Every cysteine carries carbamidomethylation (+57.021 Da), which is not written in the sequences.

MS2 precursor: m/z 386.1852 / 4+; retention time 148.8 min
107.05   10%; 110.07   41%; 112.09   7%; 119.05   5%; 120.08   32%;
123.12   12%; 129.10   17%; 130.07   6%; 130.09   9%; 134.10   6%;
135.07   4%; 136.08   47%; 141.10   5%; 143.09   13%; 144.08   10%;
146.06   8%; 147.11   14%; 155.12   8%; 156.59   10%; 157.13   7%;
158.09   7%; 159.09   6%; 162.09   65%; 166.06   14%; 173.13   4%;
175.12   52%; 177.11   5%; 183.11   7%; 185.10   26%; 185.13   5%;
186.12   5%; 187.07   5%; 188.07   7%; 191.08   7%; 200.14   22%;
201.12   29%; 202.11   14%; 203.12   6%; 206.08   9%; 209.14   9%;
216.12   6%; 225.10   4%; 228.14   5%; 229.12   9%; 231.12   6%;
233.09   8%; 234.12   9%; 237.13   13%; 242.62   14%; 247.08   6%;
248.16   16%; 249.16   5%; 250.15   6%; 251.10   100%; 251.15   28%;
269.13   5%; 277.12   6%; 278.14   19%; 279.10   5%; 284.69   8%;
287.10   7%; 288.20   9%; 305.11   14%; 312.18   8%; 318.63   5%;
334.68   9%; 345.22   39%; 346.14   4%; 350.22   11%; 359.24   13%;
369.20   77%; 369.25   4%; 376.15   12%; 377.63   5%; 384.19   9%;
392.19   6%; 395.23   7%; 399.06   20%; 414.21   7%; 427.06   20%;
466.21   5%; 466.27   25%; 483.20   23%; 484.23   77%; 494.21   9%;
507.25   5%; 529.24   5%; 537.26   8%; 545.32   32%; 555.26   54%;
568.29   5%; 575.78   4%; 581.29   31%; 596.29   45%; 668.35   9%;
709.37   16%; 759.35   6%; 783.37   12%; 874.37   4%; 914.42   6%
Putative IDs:
1. DYIHVMDLADGHR - 0.99
Mods: none | Calculated mass: 1540.7093 Da | Error: +1.6 ppm | Share of listed intensity explained: 53% | Cleavages seen: 11 of 12
Labelled peaks: 251.10: a_2, 369.20: y_3, 484.23: y_4, 555.26: y_5, 175.12: y_1, 136.08: imm. Y, 110.07: imm. H, 201.12: internal-DL-28, 251.15: internal-IH, 185.10: y_3^2, 483.20: internal-HVMD, 278.14: y_5^2, 242.62: y_4^2, 237.13: internal-HV, 783.37: y_7, 350.22: internal-IHV, 156.59: y_2^2, 209.14: internal-HV-28, 668.35: y_6, 384.19: y_10^3, 229.12: internal-DL, 334.68: y_6^2, 312.18: y_2, 537.26: y_5-18, 157.13: internal-LA-28, 158.09: y_1-17, 112.09: imm. R-17, 414.21: internal-YIH, 203.12: internal-VM-28, 392.19: y_7^2, 759.35: b_6, 914.42: y_8, 247.08: internal-MD, 231.12: internal-VM, 187.07: internal-AD, 279.10: b_2, 466.21: y_4-18, 269.13: y_5-18^2, 507.25: y_9^2, 529.24: b_4, 185.13: internal-LA, 575.78: y_10^2, 346.14: internal-VMD

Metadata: Sample conditions: organism: Synechococcus; treatment: cyanophage infection. The digest was prepared with trypsin. Instrument and fragmentation method: Q Exactive, HCD.